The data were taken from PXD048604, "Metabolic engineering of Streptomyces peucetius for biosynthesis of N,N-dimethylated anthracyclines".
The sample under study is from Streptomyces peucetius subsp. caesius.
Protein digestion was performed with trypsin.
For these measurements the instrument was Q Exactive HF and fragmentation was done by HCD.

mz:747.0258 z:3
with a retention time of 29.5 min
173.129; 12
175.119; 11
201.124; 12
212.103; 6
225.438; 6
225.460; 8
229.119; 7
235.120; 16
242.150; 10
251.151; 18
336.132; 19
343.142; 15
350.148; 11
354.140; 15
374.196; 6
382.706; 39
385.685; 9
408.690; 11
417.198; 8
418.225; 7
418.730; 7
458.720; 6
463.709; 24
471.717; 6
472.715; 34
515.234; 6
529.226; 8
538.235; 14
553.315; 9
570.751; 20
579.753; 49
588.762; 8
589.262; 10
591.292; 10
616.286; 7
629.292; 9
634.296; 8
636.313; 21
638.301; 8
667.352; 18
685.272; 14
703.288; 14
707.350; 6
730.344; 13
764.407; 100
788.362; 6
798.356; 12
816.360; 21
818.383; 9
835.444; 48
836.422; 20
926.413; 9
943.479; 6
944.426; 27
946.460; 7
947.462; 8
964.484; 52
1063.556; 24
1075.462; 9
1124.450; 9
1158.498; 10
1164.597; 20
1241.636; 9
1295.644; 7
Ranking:
1) ESHPHDIQMTVEAPNYSRK, 99%
Modified residues: none | Chemical formula: C95H147N29O32S | Share of listed intensity explained: 79% | From protein: Inosine-5'-monophosphate dehydrogenase (guaB, A0ABY6IA49) | Residues: 481-499 | Observed mass: 2238.056 Da | Order taken from the database: E1-H3, P4-D6, Y16-K19
Fragment ions:
173.129; 12 [internal TV-CO]
175.119; 11 [?]
201.124; 12 [internal TV]
212.103; 6 [internal PN]
225.438; 6 [?]
225.460; 8 [?]
229.119; 7 [internal DI]
235.120; 16 [internal HP]
242.150; 10 [internal IQ]
251.151; 18 [?]
336.132; 19 [b3-H2O]
343.142; 15 [b6-H2O(2+)]
350.148; 11 [internal PHD]
354.140; 15 [b3]
374.196; 6 [y6-NH3(2+)]
382.706; 39 [y6(2+)]
385.685; 9 [?]
408.690; 11 [b7(2+)]
417.198; 8 [?]
418.225; 7 [y7(2+)]
418.730; 7 [y7(2+) M+1]
458.720; 6 [?]
463.709; 24 [b8-H2O(2+)]
471.717; 6 [?]
472.715; 34 [b8(2+)]
515.234; 6 [?]
529.226; 8 [b9-H2O(2+)]
538.235; 14 [b9(2+)]
553.315; 9 [y4]
570.751; 20 [?]
579.753; 49 [b10-H2O(2+)]
588.762; 8 [b10(2+)]
589.262; 10 [b10(2+) M+1]
591.292; 10 [internal PHDIQ]
616.286; 7 [?]
629.292; 9 [b11-H2O(2+)]
634.296; 8 [?]
636.313; 21 [?]
638.301; 8 [b11(2+)]
667.352; 18 [y5]
685.272; 14 [b6-H2O]
703.288; 14 [b6]
707.350; 6 [?]
730.344; 13 [?]
764.407; 100 [y6]
788.362; 6 [?]
798.356; 12 [b7-H2O]
816.360; 21 [b7]
818.383; 9 [?]
835.444; 48 [y7]
836.422; 20 [?]
926.413; 9 [b8-H2O]
943.479; 6 [y16(2+)]
944.426; 27 [b8]
946.460; 7 [y8-H2O]
947.462; 8 [y8-NH3]
964.484; 52 [y8]
1063.556; 24 [y9]
1075.462; 9 [b9]
1124.450; 9 [?]
1158.498; 10 [b10-H2O]
1164.597; 20 [y10]
1241.636; 9 [?]
1295.644; 7 [y11]